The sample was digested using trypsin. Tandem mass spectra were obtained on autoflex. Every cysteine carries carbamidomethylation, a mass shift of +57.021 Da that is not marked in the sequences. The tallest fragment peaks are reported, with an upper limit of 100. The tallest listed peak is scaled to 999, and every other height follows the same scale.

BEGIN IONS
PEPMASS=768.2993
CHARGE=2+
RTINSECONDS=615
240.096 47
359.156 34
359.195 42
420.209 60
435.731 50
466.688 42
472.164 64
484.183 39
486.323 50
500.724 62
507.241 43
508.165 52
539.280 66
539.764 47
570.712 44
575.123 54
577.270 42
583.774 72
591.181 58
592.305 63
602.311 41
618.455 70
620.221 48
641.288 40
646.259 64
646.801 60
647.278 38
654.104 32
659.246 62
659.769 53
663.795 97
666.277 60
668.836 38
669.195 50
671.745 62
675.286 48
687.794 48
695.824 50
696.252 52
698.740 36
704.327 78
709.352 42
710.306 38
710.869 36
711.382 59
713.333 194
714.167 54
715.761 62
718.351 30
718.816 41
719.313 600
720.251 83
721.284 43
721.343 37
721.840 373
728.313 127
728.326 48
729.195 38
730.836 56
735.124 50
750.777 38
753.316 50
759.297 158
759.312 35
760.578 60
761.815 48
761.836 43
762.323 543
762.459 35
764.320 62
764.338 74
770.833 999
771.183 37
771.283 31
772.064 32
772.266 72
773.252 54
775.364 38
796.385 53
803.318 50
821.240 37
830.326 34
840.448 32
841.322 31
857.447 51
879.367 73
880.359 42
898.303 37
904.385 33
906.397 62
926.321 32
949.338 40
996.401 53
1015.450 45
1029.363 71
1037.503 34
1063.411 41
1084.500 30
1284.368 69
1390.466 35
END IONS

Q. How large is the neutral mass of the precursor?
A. Applying (m/z − 1.00728) × 2 yields 1534.584 Da.

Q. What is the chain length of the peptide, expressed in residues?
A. Number of residues: 13.

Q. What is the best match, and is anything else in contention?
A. FARS(ph)DDEQSSADK, 0.99

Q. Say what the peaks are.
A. y4 420.209, y5 507.241, y7 764.338, y8 879.367, y11++ 659.246, b6 772.266, b8 1029.363, y10-H3PO4 1063.411, b7-H3PO4 803.318, b12-H3PO4++ 646.259, prec-H3PO4++ 719.313, prec-H2O++ 759.297

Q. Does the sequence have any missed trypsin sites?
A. No cut occurred after R3, so the count is 1.

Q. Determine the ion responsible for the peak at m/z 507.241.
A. m/z 507.241 corresponds to y5, i.e. the last 5 residues (SSADK), charge 1+.

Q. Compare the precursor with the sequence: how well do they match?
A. With a calculated m/z of 768.3041, the error comes to -6.3 ppm.

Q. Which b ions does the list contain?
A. b6 and b8.